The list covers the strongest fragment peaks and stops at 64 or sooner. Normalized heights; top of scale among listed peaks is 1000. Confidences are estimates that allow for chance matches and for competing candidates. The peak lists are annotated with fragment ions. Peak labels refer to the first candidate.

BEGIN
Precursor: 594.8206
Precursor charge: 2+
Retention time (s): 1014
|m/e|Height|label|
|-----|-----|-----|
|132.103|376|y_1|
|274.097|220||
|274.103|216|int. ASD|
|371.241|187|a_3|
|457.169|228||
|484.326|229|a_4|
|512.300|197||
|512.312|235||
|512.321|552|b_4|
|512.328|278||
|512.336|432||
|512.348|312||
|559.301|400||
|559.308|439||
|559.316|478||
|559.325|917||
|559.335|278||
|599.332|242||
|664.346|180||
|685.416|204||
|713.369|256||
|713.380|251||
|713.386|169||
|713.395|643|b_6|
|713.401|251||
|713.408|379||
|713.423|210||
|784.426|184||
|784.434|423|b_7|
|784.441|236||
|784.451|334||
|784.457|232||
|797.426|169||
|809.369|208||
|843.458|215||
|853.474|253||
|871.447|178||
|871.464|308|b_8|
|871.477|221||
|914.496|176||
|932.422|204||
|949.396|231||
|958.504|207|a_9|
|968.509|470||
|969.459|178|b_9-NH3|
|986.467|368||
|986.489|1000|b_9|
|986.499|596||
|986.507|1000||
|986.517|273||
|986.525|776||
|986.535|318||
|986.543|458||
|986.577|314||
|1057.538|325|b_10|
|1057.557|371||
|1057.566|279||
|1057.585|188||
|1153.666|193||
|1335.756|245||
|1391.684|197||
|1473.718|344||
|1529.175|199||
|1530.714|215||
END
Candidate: RELISNASDAL - high
Modifications: none; Calculated mass: 1187.6146 Da; Precursor mass error: +10.1 ppm; Share of listed intensity explained: 22%; Bond coverage: 6 of 10; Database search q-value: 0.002; Stretches of unproven order: R1-I4, S5-N6

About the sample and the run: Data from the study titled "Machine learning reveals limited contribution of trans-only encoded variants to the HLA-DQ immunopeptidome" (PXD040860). The origin of the sample is Homo sapiens. Experimental condition: run type: fraction series; strain: IHW09075; material: HLA-homozygous B lymphoblastoid cells; medium: RPMI with 15% fetal bovine serum and sodium pyruvate; extract: HLA-DQ-bound peptides (SPVL3 antibody affinity eluate); fraction: RP-HPLC fraction 19. The workflow contained no protease digestion step. Which instrument? TripleTOF 5600.